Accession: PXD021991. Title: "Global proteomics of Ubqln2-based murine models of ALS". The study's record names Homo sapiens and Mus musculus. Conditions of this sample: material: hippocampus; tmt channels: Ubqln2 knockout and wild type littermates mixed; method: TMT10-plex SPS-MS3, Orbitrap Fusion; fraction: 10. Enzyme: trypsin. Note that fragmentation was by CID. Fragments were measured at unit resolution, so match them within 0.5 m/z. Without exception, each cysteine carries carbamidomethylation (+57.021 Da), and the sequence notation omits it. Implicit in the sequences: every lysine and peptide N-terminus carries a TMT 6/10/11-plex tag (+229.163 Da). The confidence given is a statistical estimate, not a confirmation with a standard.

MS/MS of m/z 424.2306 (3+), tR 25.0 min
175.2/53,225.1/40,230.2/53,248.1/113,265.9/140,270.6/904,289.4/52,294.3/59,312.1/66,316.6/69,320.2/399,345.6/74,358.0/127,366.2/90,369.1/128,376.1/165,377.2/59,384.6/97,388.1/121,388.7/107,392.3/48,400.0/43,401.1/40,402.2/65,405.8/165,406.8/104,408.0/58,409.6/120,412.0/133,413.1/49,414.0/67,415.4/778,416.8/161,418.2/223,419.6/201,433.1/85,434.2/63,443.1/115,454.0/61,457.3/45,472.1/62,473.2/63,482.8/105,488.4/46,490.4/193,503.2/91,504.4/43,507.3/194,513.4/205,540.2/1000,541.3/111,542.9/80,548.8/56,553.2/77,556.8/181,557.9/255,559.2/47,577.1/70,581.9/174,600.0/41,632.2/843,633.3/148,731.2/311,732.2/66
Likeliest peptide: TTAEVPMHR
Reliability: almost certain
Modified residues: only the fixed ones | Cleavages seen: 6 of 8 | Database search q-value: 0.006 | Protein match: E3 ubiquitin-protein ligase Praja-1 (Pja1, O55176) | Location: 13-21 | Protein's organism: Mus musculus | Order taken from the database: T1-A3
Ions assigned:
270.6 y4++
312.1 y2
316.6 b4++
320.2 y5++
366.2 b5++
384.6 y6++
405.8 b6-H2O++
418.2 precursor-H2O+++
443.1 y3
503.2 b3
540.2 y4
541.3 y4 isotope
548.8 b8++
632.2 b4
633.3 b4 isotope
731.2 b5
732.2 b5 isotope